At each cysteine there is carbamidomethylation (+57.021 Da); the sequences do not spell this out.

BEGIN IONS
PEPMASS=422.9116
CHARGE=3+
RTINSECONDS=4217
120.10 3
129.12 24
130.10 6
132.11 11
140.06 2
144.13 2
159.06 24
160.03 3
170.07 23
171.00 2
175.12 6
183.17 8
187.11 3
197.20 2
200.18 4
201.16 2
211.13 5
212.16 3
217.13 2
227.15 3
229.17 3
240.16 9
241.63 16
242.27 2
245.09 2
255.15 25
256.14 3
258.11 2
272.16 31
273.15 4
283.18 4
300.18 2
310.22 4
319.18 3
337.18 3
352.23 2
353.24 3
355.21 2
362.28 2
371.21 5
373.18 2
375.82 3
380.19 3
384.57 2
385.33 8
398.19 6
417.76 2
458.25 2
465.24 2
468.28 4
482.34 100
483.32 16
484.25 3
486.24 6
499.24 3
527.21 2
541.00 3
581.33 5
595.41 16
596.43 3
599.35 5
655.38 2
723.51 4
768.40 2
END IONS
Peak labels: 175.12 y1 +R | 272.16 y2 +P | 385.33 y3 +L | 482.34 y4 +P | 241.63 y4^2 | 595.41 y5 +L | 723.51 y6 +K | 541.00 y9^2 +LDE | 300.18 b2 +WL | 255.15 y2-17 | 159.06 imm. W | 483.32 y4 13C | 596.43 y5 13C
Candidates:
#1 WLDEKLPLPR: 99%
Modifications: none; Elemental formula: C60H95N15O15; Theoretical neutral mass: 1265.7132 Da; Intensity explained: 54%; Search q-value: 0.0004

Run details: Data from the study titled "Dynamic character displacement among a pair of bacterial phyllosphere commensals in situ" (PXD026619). The study's record names Rhizobium sp. Leaf68 and Sphingomonas sp. Leaf257. Protein cleavage by trypsin. The mass spectrometer used was Orbitrap Fusion, with HCD as the fragmentation method. The fragment scans are low resolution (about ±0.5 m/z).